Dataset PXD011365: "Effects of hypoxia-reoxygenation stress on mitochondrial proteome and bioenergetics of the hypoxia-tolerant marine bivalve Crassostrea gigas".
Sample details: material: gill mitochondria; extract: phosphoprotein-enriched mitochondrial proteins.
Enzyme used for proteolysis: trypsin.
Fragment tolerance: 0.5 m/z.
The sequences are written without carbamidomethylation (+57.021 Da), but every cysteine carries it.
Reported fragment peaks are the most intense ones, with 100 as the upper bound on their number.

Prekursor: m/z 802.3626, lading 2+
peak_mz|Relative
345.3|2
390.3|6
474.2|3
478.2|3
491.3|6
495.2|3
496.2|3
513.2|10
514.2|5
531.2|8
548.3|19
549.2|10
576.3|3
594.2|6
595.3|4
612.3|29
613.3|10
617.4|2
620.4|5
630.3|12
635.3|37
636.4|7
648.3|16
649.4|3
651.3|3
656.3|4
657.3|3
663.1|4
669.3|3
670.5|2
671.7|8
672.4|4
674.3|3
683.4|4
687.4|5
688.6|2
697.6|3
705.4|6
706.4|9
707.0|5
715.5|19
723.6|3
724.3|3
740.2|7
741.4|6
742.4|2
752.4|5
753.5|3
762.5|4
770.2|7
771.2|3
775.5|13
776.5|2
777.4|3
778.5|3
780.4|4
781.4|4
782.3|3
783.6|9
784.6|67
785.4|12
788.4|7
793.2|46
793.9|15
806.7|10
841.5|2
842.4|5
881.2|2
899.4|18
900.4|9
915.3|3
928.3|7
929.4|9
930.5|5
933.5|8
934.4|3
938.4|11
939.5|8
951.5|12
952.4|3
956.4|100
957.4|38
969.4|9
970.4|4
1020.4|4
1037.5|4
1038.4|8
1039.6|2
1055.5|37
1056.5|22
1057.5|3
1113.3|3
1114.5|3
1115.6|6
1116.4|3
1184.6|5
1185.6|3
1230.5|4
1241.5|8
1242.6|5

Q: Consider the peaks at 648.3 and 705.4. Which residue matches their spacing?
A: With a residue mass of 57.0, glycine (G) matches the gap of 57.1.

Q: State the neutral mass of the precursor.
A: Using (m/z − 1.00728) × 2, the mass is 1602.711 Da.

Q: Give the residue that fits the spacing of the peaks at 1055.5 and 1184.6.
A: The step is 129.1; glutamate (E) has residue mass 129.0 and matches it.

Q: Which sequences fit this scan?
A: SSSTGEVGTYSGTTNR (99%)

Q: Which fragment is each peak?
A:
- y3, 390.3
- y4, 491.3
- y5, 548.3
- y6, 635.3
- y8, 899.4
- y9, 956.4
- y10, 1055.5
- y11, 1184.6
- y12, 1241.5
- y14^2, 715.5
- b6, 549.2
- b7, 648.3
- b8, 705.4
- b10, 969.4
- y4-NH3, 474.2
- y6-H2O, 617.4
- y7-H2O, 780.4
- y9-H2O, 938.4
- y10-H2O, 1037.5
- y12-H2O^2, 612.3
- y14-H2O^2, 706.4
- b7-H2O, 630.3
- b9-H2O, 788.4
- b10-H2O, 951.5
- a7, 620.4
- b6-H2O or y5-NH3, 531.2
- b11-H2O or y10-NH3, 1038.4
- precursor-H2O^2, 793.2
- y6+i, 636.4
- b7+i, 649.4
- y8+i, 900.4
- b10-H2O+i, 952.4
- y9+i, 957.4
- b10+i, 970.4
- y11+i, 1185.6
- y12+i, 1242.6

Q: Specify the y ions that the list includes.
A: y3, y4, y5, y6, y8, y9, y10, y11, y12 and y14.

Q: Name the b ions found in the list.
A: b6, b7, b8 and b10.

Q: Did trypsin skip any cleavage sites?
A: Zero missed sites.

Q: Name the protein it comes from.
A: Secreted protein (A0A8W8JE74), residues 99 to 114 (shared; other genes: 2).